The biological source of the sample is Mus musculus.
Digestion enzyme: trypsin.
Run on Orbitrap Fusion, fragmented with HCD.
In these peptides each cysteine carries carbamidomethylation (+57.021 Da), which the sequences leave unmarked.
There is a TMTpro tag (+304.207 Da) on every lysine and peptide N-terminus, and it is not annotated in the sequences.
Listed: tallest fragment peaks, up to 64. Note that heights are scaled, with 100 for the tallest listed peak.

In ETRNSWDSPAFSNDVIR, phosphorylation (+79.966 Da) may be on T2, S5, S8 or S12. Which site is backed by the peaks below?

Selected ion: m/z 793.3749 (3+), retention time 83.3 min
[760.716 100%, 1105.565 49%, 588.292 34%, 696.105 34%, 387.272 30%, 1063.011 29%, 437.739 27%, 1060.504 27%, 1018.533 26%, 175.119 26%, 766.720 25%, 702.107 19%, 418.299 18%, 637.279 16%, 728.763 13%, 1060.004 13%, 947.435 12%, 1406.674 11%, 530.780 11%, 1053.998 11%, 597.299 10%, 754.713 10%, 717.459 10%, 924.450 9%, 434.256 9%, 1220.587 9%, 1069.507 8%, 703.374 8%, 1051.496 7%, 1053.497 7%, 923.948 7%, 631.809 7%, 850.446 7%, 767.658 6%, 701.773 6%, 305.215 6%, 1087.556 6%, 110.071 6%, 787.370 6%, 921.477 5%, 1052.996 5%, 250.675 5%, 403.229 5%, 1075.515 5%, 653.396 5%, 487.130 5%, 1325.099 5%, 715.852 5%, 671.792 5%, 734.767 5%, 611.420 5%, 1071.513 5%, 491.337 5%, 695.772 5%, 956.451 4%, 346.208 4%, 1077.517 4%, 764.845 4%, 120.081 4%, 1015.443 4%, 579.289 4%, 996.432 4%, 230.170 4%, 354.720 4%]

b3^2 at 346.208 and b4^2 at 403.229 can be explained by S5 but not by T2. Take b7^2 at 637.279, y10 at 1105.565 and y12 at 1406.674: this evidence fits S5 and not S8. Fits S5, not S12: b7^2 at 637.279, y9 at 1018.533 and y10 at 1105.565. The site is S5: ETRNS(+79.97)WDSPAFSNDVIR.

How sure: high, 98%
Ion assignments: y1 (175.119); y3 (387.272); y6 (703.374); y7 (850.446); y8 (921.477); y9 (1018.533); y10 (1105.565); y11 (1220.587); y12 (1406.674); b1 (434.256); b3^2 (346.208); b4^2 (403.229); b7^2 (637.279); b10^2 (764.845); b14^2 (996.432); y10-18 (1087.556); y16-98^2 (923.948); b5-98^2 (437.739); b6-98^2 (530.780); b7-98^2 (588.292); b8-98^2 (631.809); b8-18^2 (671.792); b10-98^2 (715.852); b14-98^2 (947.435); precursor-98^3 (760.716); precursor-18^3 (787.370); imm(F) (120.081); cleaved tag (305.215); y16-98^2 13C (924.450)